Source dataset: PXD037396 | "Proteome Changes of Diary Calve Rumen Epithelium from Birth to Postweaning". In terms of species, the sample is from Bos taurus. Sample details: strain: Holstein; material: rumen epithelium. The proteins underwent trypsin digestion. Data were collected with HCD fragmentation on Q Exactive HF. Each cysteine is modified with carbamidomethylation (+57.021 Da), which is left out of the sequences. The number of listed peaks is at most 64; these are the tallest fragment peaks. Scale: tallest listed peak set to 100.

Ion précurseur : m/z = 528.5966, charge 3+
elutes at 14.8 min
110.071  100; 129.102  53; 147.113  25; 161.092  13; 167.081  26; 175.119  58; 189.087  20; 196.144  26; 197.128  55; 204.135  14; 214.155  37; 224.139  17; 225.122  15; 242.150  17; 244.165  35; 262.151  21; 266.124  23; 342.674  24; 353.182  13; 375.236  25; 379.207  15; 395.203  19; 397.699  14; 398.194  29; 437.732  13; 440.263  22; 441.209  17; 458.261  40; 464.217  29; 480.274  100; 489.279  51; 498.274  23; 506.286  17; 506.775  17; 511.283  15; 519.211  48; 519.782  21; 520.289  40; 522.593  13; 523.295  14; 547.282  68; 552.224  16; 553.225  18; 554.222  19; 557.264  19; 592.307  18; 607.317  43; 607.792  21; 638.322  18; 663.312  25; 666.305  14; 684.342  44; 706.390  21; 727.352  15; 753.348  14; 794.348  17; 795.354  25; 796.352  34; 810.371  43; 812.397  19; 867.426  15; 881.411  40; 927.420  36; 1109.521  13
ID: QLQTSVDQHGDSLR 0.99
Modified residues: none
Elemental formula: C64H106N22O25
Monoisotopic mass: 1582.7699 Da
Precursor mass error: -1.2 ppm
Explained intensity: 35%
Bond coverage: 9 of 13
Source protein: KRT4 protein (KRT4, A4IFP2)
Residues: 346-359
Order not shown by the fragments: Q1-L2, S5-V6, G10-D11, S12-L13
Marked peaks: H immonium = 110.07 | y5 = 547.28 | y1 = 175.12 | y6 = 684.34 | a2 = 214.16 | y8 = 927.42 | y7-NH3(2+) = 398.19 | y8(2+) = 464.22 | y3 = 375.24 | y12-NH3(2+) = 663.31 | y6(2+) = 342.67 | y11(2+) = 607.79 | y10(2+) = 557.26 | y7 = 812.40 | b2-H2O = 224.14 | b2 = 242.15 | b2-NH3 = 225.12 | y7-H2O(2+) = 397.70 | b3-NH3 = 353.18 | precursor-H2O(3+) = 522.59